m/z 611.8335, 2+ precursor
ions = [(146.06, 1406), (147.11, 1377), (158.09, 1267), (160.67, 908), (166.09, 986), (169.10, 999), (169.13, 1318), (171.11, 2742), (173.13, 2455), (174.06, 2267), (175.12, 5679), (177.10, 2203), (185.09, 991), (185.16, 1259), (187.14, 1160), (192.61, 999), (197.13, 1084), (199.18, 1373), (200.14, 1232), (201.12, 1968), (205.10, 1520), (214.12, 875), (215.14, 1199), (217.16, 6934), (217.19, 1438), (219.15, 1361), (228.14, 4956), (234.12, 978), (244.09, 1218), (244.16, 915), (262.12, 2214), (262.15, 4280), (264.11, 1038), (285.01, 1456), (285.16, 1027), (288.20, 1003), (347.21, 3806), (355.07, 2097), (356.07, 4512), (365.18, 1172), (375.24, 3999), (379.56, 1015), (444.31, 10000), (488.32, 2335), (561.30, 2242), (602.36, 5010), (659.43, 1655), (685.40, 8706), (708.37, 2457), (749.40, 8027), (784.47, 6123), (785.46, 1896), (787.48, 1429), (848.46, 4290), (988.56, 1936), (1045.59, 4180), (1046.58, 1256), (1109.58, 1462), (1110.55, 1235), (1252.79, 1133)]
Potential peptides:
#1 LGGFVM(ox)NILSR, 99%
Modifications: oxidation on M6
Molecular formula: C54H91N15O15S
Mass error: -1.3 ppm
Explained intensity: 41%
Cleavages seen: 9 of 10
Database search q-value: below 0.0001
From protein: Symplekin (SYMPK, Q92797)
Protein positions: 1012-1022
Observed mass: 1221.652 Da
Fragment matches: 158.09 [y(1)-NH3], 171.11 [b(2)], 175.12 [y(1)], 200.14 [a(3)], 228.14 [b(3)], 262.12 [int GGF], 262.15 [y(2)], 375.24 [y(3)], 488.32 [y(4)], 602.36 [y(5)], 685.40 [y(6)-CH4SO], 749.40 [y(6)], 784.47 [y(7)-CH4SO], 988.56 [y(9)-CH4SO], 1109.58 [y(10)]

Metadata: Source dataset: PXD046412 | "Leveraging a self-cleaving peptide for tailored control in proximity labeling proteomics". Source organism: Homo sapiens. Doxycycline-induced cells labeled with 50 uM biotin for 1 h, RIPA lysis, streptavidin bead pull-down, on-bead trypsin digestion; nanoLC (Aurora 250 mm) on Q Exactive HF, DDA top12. The digestion used trypsin. The instrument in this experiment was Q Exactive HF. Fragments with a clear isotope pattern were recalculated as singly charged ions.